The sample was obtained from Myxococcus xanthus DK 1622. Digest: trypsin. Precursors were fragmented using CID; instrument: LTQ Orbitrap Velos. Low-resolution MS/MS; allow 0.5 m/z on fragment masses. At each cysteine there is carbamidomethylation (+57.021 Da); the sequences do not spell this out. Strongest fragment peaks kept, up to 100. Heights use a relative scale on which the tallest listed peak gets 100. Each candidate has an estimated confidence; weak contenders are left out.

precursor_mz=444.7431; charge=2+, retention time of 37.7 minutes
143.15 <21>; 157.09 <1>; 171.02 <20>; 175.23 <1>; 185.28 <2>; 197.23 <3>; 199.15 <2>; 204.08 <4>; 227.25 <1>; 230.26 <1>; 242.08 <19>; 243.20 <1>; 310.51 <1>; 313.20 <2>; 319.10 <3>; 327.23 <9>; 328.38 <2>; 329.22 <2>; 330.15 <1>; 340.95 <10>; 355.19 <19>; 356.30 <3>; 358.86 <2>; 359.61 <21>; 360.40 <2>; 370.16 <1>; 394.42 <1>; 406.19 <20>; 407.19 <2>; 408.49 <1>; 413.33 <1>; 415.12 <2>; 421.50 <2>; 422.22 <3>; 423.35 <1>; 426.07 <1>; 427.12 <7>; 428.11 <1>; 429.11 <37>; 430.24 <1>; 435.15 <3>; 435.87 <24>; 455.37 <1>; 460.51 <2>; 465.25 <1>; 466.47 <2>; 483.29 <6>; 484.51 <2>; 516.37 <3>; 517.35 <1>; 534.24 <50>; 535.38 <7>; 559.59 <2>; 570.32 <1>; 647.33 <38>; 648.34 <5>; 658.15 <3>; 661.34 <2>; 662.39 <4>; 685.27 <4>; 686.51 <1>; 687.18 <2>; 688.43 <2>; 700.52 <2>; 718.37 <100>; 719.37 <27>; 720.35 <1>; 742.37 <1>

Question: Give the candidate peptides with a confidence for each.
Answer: GIAIQSDGK
How sure: 0.99
Alternatives: none found

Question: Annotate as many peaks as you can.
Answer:
- a2, 143.15
- b2, 171.02
- y2, 204.08
- b3, 242.08
- y3, 319.10
- a4, 327.23
- b4, 355.19
- b4 M+1, 356.30
- y7^2+, 359.61
- y4, 406.19
- y4 M+1, 407.19
- precursor-H2O^2+, 435.87
- b5, 483.29
- y5, 534.24
- y5 M+1, 535.38
- y6, 647.33
- y6 M+1, 648.34
- b7, 685.27
- y7, 718.37
- y7 M+1, 719.37

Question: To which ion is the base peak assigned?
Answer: mz=718.37; ion=y7; description=the last 7 residues (AIQSDGK), charge 1+

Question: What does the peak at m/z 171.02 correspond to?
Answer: The peak at m/z 171.02 comes from b2, that is, the first 2 residues (GI), charge 1+.